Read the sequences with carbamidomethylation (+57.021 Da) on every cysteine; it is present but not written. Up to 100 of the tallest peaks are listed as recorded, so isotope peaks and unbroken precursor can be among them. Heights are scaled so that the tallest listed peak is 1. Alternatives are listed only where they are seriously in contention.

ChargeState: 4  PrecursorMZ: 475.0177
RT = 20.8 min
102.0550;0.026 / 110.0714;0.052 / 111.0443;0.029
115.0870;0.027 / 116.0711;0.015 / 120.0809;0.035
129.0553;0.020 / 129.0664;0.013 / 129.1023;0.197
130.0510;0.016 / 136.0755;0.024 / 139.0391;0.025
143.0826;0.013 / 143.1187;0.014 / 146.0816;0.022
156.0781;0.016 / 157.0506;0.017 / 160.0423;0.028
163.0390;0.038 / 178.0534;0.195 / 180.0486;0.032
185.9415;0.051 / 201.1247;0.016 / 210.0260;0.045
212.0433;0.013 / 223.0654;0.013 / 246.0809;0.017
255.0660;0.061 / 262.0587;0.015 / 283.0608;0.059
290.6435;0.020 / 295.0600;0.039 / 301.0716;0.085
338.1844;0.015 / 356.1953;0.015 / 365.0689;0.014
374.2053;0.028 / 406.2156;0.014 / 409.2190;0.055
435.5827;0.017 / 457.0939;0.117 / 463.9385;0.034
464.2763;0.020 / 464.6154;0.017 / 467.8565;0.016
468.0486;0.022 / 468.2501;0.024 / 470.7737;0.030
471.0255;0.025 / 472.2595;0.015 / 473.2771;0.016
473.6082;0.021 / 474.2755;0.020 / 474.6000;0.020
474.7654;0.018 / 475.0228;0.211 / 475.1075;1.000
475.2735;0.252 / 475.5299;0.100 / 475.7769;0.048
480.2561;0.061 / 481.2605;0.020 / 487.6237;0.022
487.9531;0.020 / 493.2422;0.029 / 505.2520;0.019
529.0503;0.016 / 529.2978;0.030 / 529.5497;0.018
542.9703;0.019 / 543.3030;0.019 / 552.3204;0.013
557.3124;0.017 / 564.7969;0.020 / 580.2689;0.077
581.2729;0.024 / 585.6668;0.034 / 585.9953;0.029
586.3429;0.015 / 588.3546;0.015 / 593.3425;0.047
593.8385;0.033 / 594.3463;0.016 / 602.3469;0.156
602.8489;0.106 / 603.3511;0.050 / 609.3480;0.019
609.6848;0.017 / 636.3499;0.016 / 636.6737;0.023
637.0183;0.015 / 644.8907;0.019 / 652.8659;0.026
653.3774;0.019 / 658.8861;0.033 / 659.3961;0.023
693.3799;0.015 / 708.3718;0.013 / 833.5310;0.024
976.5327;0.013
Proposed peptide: AAKLKEKYEKDIAAYR (firm)
Modified residues: none
Molecular formula: C86H141N23O25
Monoisotopic mass: 1896.0469 Da
Precursor error: -2.7 ppm
Bond coverage: 9 of 15
Precursor neutral mass: 1896.042 Da
Residues whose order the peaks leave open: L4-K7, Y8-K10, Y15-R16
What each peak is: [(338.18, "y2"), (409.22, "y3"), (480.26, "y4"), (593.34, "y5"), (708.37, "y6"), (564.80, "y9^2"), (542.97, "y13^3"), (585.67, "y14^3"), (609.35, "y15^3"), (143.08, "b2"), (652.87, "b11^2"), (435.58, "b11^3"), (473.28, "b12^3"), (586.34, "b10-18^2"), (115.09, "a2"), (470.77, "parent-17^4"), (475.02, "parent^4"), (102.06, "imm. E"), (136.08, "imm. Y"), (471.03, "parent-17^4 M+1"), (473.61, "b12^3 M+1"), (475.27, "parent^4 M+1"), (481.26, "y4 M+1"), (543.30, "y13^3 M+1"), (594.35, "y5 M+1"), (609.68, "y15^3 M+1")]

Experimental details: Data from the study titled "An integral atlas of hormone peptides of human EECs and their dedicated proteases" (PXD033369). Sample: Homo sapiens. Sample conditions: genotype: CPE knockout. The peptides were not produced by a protease digestion step. Acquisition instrument: Orbitrap Exploris 480.